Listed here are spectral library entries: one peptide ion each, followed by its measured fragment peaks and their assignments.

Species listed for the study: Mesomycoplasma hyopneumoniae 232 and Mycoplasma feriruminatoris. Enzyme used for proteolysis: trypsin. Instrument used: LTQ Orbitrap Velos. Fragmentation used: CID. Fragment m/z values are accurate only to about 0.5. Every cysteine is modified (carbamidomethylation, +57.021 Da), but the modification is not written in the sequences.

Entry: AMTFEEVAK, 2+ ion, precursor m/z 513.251
654.09 / 1.00, 823.47 / 0.84 y7, 645.03 / 0.81
403.31 / 0.71, 436.33 / 0.71, 468.76 / 0.56
452.86 / 0.41, 430.36 / 0.40, 722.44 / 0.39 y6
575.40 / 0.33 y5, 654.88 / 0.29, 412.26 / 0.22 y7(2+)
203.08 / 0.18 b2, 666.25 / 0.18, 416.46 / 0.18
437.00 / 0.17, 361.90 / 0.17 y6(2+), 343.21 / 0.15
231.05 / 0.14, 409.24 / 0.14, 446.33 / 0.13 y4
477.68 / 0.13, 184.99 / 0.12 b2-H2O, 660.41 / 0.12
605.55 / 0.12, 666.99 / 0.10, 824.57 / 0.10 y7 M+1
175.09 / 0.10 a2, 696.15 / 0.09, 861.51 / 0.09 b8-H2O
480.68 / 0.09, 610.57 / 0.08, 749.52 / 0.08
433.24 / 0.08 b4-H2O, 805.55 / 0.08 y7-H2O, 645.95 / 0.08
483.38 / 0.08, 304.15 / 0.07 b3, 467.29 / 0.07
485.47 / 0.07, 421.38 / 0.07, 635.63 / 0.07
486.55 / 0.06, 790.44 / 0.06 b7-H2O, 407.40 / 0.06
609.41 / 0.06, 405.39 / 0.06, 482.56 / 0.06
678.49 / 0.06, 684.53 / 0.06, 474.44 / 0.06
833.47 / 0.06, 464.98 / 0.06, 475.14 / 0.05
473.20 / 0.05, 476.67 / 0.05, 342.30 / 0.05
661.38 / 0.05, 643.43 / 0.05, 687.00 / 0.05
904.59 / 0.05, 440.97 / 0.05, 555.88 / 0.05
450.64 / 0.05
Match confidence: very high

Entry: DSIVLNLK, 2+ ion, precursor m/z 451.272
586.38 / 1.00 y5, 487.29 / 0.55 y4, 298.06 / 0.31 b3-H2O
699.43 / 0.24 y6, 415.16 / 0.18 b4, 350.20 / 0.15 y6(2+)
316.04 / 0.12 b3, 374.20 / 0.11 y3, 270.10 / 0.10
397.11 / 0.08 b4-H2O, 548.75 / 0.06, 203.03 / 0.06 b2
528.28 / 0.05 b5, 510.34 / 0.04 b5-H2O, 587.38 / 0.04 y5 M+1
175.00 / 0.03 a2, 419.38 / 0.03, 387.21 / 0.02 a4
423.22 / 0.02, 393.81 / 0.02, 260.14 / 0.02
213.11 / 0.02, 288.10 / 0.02, 369.12 / 0.02
416.36 / 0.02 b4 M+1, 406.31 / 0.02, 488.30 / 0.02 y4 M+1
407.18 / 0.02, 398.51 / 0.02, 603.19 / 0.02
408.10 / 0.01, 185.07 / 0.01, 156.08 / 0.01
589.14 / 0.01, 562.45 / 0.01, 366.61 / 0.01
393.08 / 0.01, 549.56 / 0.01, 405.13 / 0.01
183.98 / 0.01, 545.55 / 0.01, 357.22 / 0.01
546.45 / 0.01, 688.41 / 0.01, 418.54 / 0.01
386.35 / 0.01, 420.35 / 0.01, 700.37 / 0.01 y6 M+1
Match confidence: very high

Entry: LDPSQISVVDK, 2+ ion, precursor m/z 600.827
486.85 / 1.00 y9(2+), 972.52 / 0.08 y9, 1092.48 / 0.07
653.30 / 0.06, 895.43 / 0.06, 477.85 / 0.05 y9-H2O(2+)
547.23 / 0.05 y5, 660.37 / 0.04 y6, 782.28 / 0.04
549.20 / 0.03, 544.38 / 0.03 y10(2+), 868.36 / 0.03
1055.54 / 0.03, 788.31 / 0.03 y7, 973.48 / 0.03 y9 M+1
654.32 / 0.02 b6, 875.47 / 0.02 y8, 632.47 / 0.02
487.81 / 0.02, 307.09 / 0.02, 555.92 / 0.02
229.04 / 0.02, 721.33 / 0.01, 548.26 / 0.01 y5 M+1
420.20 / 0.01, 573.34 / 0.01, 730.25 / 0.01
361.16 / 0.01 y3, 460.28 / 0.01 y4, 661.51 / 0.01 y6 M+1
867.38 / 0.01, 543.39 / 0.01, 531.28 / 0.01
567.64 / 0.01, 481.11 / 0.01, 885.34 / 0.01
568.52 / 0.01
Match confidence: very high

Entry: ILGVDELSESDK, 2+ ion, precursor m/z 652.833
1078.43 / 1.00 y10, 922.37 / 0.53 y8, 1079.46 / 0.37 y10 M+1
625.26 / 0.23, 588.80 / 0.20, 596.13 / 0.18 y11(2+)
565.22 / 0.17 y5, 548.55 / 0.17, 923.45 / 0.16 y8 M+1
558.57 / 0.15, 678.29 / 0.13 y6, 807.39 / 0.12 y7
227.09 / 0.11 b2, 199.05 / 0.10 a2, 1266.62 / 0.10
355.12 / 0.10 a4, 580.02 / 0.10, 596.84 / 0.09
284.11 / 0.09 b3, 1021.51 / 0.08 y9, 564.33 / 0.07
1191.53 / 0.07 y11, 623.06 / 0.07, 622.02 / 0.07
609.23 / 0.07 b6-H2O, 552.56 / 0.06, 626.21 / 0.06
530.56 / 0.06, 570.58 / 0.06, 601.06 / 0.06
1267.68 / 0.06, 478.10 / 0.05 y4, 808.37 / 0.05 y7 M+1
577.25 / 0.05, 937.39 / 0.05, 571.44 / 0.05
610.53 / 0.05, 619.30 / 0.05, 679.30 / 0.05 y6 M+1
581.10 / 0.05, 617.31 / 0.05, 616.45 / 0.04
498.34 / 0.04 b5, 613.51 / 0.04, 740.47 / 0.04 b7
383.24 / 0.04 b4, 620.11 / 0.04, 603.38 / 0.04
578.05 / 0.04, 611.30 / 0.04, 539.38 / 0.04
522.51 / 0.04, 934.49 / 0.04, 566.35 / 0.03 y5 M+1
624.28 / 0.03, 938.47 / 0.03, 579.11 / 0.03
612.33 / 0.03, 621.02 / 0.03, 585.25 / 0.03
349.19 / 0.03 y3, 601.89 / 0.03, 511.30 / 0.03 y9(2+)
507.44 / 0.03
Match confidence: very high

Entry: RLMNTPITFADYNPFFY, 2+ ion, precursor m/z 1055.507
1538.91 / 1.00, 956.73 / 0.85, 965.74 / 0.50 y7
1539.88 / 0.35, 1424.86 / 0.34, 826.59 / 0.33 b7
573.35 / 0.30 y4, 883.61 / 0.29, 1537.90 / 0.29 b13
1074.84 / 0.25 b9, 720.39 / 0.24, 882.75 / 0.24
791.51 / 0.23, 1469.99 / 0.21, 1261.79 / 0.21
927.64 / 0.20 b8, 827.50 / 0.19 b7 M+1, 1146.71 / 0.19
891.79 / 0.19, 1145.63 / 0.18 b10, 1285.92 / 0.18
942.20 / 0.18, 1423.90 / 0.17 b12, 1075.73 / 0.17 b9 M+1
1392.82 / 0.17, 574.38 / 0.17, 991.54 / 0.15
1003.66 / 0.15, 957.60 / 0.15, 1425.82 / 0.15
1260.83 / 0.14 b11, 899.74 / 0.14, 948.19 / 0.14
874.30 / 0.13, 809.76 / 0.13, 616.11 / 0.12
947.39 / 0.11, 1209.77 / 0.11, 818.41 / 0.11
943.21 / 0.11, 1495.81 / 0.11, 1470.93 / 0.11
1184.70 / 0.11, 909.36 / 0.11, 1521.98 / 0.11 b13-NH3 M+1
1520.94 / 0.10 b13-NH3, 928.58 / 0.10 b8 M+1, 892.79 / 0.10
1147.76 / 0.10, 1104.56 / 0.10, 1782.98 / 0.10
900.56 / 0.10, 785.30 / 0.10, 1540.92 / 0.10
861.51 / 0.10, 966.53 / 0.10, 1640.84 / 0.09
884.64 / 0.09, 906.60 / 0.09, 851.52 / 0.09
1138.66 / 0.09, 767.53 / 0.09, 860.69 / 0.09
792.45 / 0.09
Match confidence: very high

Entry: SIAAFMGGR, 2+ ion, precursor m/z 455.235
709.41 / 1.00 y7, 567.31 / 0.49 y5, 173.08 / 0.28 a2
638.39 / 0.26 y6, 420.25 / 0.23 y4, 710.39 / 0.22 y7 M+1
201.09 / 0.19 b2, 272.14 / 0.15 b3, 289.16 / 0.14 y3
343.20 / 0.12 b4, 323.28 / 0.11, 472.29 / 0.08 b5-H2O
621.29 / 0.07, 797.45 / 0.07, 490.27 / 0.06 b5
568.33 / 0.06 y5 M+1, 355.27 / 0.06 y7(2+), 603.30 / 0.05 b6-H2O
322.26 / 0.05, 325.23 / 0.04 b4-H2O, 324.31 / 0.03
315.23 / 0.03 a4, 310.24 / 0.03, 327.29 / 0.03
340.32 / 0.03, 639.42 / 0.02 y6 M+1, 326.28 / 0.02
213.23 / 0.02, 341.33 / 0.02, 421.36 / 0.02 y4 M+1
309.27 / 0.02, 427.35 / 0.02, 232.32 / 0.02
227.16 / 0.02, 214.17 / 0.02, 529.31 / 0.02
196.16 / 0.02, 284.12 / 0.02, 254.18 / 0.02
462.32 / 0.02, 682.44 / 0.01, 210.14 / 0.01
197.14 / 0.01, 807.42 / 0.01, 562.41 / 0.01
411.92 / 0.01, 416.74 / 0.01, 290.22 / 0.01
418.45 / 0.01, 501.43 / 0.01, 530.01 / 0.01
383.30 / 0.01, 491.29 / 0.01 b5 M+1, 424.29 / 0.01
298.18 / 0.01, 374.02 / 0.01, 538.24 / 0.01
393.90 / 0.01, 408.18 / 0.01, 660.42 / 0.01
473.37 / 0.01 b5-H2O M+1, 339.36 / 0.01, 344.42 / 0.01
Match confidence: very high